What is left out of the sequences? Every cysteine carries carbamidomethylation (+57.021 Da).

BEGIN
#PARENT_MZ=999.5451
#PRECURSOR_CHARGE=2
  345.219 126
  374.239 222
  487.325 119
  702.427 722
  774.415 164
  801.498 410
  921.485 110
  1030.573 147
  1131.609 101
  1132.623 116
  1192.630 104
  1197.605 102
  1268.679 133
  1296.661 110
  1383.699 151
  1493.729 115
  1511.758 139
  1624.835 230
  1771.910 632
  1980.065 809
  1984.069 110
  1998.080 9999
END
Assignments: 345.219 is y_3, 374.239 is b_3, 487.325 is b_4, 702.427 is y_6, 801.498 is y_7, 1030.573 is y_9, 1131.609 is y_10, 1197.605 is b_10, 1268.679 is y_11, 1296.661 is b_11, 1383.699 is y_12, 1493.729 is y_13-H2O, 1511.758 is y_13, 1624.835 is y_14, 1771.910 is y_15, 1998.080 is precursor
Suggested sequence: LIFIQDHTNDVPLFLGR, probability 99%
Calculated mass: 1997.0734 Da; Intensity explained: 91%; Cleavages seen: 10 of 16; Source protein: Alpha-1-antitrypsin 1-6 (Serpina1f, Q9DCQ7); Residues: 389-405; Species: Mus musculus; Measured neutral mass: 1997.076 Da; Order taken from the database: N9-D10, P12-F14, L15-R17

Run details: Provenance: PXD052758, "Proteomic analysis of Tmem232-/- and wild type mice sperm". The analysed material came from Mus musculus. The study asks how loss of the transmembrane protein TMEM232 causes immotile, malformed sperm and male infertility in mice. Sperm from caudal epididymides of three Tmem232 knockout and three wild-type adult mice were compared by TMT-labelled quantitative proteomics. Conditions of this sample: material: sperm from caudal epididymis; time: 8 weeks old; multiplexed genotypes: Tmem232 knockout and wild type. The peptides result from digestion with trypsin. Measurements were performed with timsTOF Pro as the instrument. Fragment m/z values are singly charged equivalents where a charge could be assigned, and as recorded otherwise.